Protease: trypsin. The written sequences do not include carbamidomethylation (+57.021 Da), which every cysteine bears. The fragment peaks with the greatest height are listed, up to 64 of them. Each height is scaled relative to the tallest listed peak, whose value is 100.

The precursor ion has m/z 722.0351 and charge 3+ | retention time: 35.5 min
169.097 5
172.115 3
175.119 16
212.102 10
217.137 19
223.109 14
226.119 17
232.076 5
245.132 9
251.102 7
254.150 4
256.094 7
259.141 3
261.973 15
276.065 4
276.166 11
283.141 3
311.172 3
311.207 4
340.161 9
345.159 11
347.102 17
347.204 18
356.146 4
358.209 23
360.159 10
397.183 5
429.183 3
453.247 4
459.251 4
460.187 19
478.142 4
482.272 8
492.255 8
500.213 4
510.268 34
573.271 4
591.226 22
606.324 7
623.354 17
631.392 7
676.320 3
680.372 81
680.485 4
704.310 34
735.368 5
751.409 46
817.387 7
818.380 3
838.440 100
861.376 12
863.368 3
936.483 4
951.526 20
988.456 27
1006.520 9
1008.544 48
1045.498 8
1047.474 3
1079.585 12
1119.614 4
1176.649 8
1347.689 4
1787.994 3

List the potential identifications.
{"MIDCAIIGGGPAGLSAGLYATR": "confident"}

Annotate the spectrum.
838.440 (y8); 680.372 (y6); 1008.544 (y10); 751.409 (y7); 704.310 (b6); 510.268 (y4); 988.456 (b10); 591.226 (b5); 951.526 (y9); 217.137 (a2); 460.187 (internal IDCA); 347.204 (y3); 623.354 (y5); 347.102 (internal DCA); 226.119 (internal GPA); 175.119 (y1); 1079.585 (y11); 276.166 (y2); 345.159 (internal CAI); 360.159 (b3); 212.102 (internal GGP); 245.132 (b2); 492.255 (y4-H2O); 817.387 (b7); 606.324 (y5-NH3); 169.097 (internal PA); 232.076 (internal CA); 276.065 (internal DC); 1347.689 (y15); 259.141 (y2-NH3); 676.320 (a6); 283.141 (internal GGPA)

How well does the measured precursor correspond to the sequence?
The calculated m/z is 722.0345, so the error is +0.8 ppm.

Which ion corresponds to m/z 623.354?
The peak at m/z 623.354 belongs to y5, i.e. the last 5 residues (LYATR), charge 1+.

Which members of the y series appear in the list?
y1, y2, y3, y4, y5, y6, y7, y8, y9, y10, y11 and y15.

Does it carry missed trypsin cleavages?
There are none.